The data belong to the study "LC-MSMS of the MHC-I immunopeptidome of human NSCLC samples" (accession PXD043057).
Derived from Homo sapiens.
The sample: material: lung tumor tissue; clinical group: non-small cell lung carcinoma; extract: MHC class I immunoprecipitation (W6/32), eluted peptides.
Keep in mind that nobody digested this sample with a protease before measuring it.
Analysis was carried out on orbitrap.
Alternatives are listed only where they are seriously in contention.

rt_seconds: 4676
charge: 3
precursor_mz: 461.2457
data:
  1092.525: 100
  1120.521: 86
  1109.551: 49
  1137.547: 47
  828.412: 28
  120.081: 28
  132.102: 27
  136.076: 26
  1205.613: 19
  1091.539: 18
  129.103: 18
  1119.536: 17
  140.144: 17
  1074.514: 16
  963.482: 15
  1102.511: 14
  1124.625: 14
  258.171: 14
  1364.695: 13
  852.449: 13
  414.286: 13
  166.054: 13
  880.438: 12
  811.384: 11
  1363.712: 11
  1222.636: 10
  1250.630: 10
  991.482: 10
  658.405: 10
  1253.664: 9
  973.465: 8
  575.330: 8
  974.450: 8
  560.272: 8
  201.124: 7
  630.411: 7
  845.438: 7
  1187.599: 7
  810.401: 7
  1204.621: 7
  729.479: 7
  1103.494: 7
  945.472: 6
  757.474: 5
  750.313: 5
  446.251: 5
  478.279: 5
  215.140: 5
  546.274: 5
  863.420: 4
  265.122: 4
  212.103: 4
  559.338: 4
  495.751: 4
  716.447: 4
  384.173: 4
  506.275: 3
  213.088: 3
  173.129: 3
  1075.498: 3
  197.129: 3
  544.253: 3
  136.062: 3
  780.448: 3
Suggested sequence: QEFRQRYEIL - 99%
Molecular formula: C62H96N18O18 | Theoretical neutral mass: 1380.7150 Da | Mass error: +0.2 ppm | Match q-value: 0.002
Assigned peaks: 132.10 is y1 +L, 1124.63 is y8, 1253.66 is y9 +E, 845.44 is b6, 1137.55 is b8 +YE, 1250.63 is b9 +I, 544.25 is b4-NH3, 828.41 is b6-NH3, 991.48 is b7-NH3, 495.75 is b7-H2O++, 1119.54 is b8-H2O, 1120.52 is b8-NH3, 560.27 is b8-H2O++, 1109.55 is a8, 1222.64 is a9, 120.08 is imm. F, 136.08 is imm. Y